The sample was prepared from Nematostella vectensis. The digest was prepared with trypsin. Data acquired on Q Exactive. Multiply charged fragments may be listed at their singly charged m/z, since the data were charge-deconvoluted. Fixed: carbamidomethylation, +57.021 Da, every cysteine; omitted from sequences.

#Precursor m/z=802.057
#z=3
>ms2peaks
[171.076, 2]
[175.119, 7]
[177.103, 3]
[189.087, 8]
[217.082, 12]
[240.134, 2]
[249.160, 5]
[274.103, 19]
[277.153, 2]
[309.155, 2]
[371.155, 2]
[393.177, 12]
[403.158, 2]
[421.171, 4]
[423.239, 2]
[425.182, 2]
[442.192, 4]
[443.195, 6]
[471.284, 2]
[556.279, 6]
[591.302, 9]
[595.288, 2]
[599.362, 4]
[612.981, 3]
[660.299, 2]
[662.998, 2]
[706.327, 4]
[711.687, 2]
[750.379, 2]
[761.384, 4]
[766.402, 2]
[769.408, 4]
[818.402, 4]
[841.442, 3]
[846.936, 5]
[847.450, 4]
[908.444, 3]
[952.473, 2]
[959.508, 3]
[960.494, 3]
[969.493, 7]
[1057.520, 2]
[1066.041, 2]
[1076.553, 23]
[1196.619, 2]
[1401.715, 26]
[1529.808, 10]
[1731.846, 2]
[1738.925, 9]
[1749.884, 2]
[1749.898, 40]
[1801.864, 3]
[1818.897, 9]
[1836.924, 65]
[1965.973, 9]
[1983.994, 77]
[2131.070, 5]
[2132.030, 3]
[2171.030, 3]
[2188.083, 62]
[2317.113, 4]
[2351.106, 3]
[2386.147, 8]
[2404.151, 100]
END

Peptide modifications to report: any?
No modifications to list.

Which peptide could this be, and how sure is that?
SEGFFSGYKPLDKIEDEMRR
Conf.: 99%

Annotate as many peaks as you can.
2404.151 = precursor | 1983.994 = y16 | 1836.924 = y15 | 2188.083 = y18 | 1749.898 = y14 | 1401.715 = y11 | 1076.553 = y8 | 274.103 = b3 | 393.177 = a4 | 217.082 = b2 | 1529.808 = y12 | 591.302 = y4 | 1818.897 = y15-H2O | 1965.973 = y16-H2O | 189.087 = a2 | 175.119 = y1 | 2131.070 = y17 | 846.936 = y13^2 | 2317.113 = y19 | 421.171 = b4 | 706.327 = y5 | 1066.041 = y17^2 | 1057.520 = y17-NH3^2 | 403.158 = b4-H2O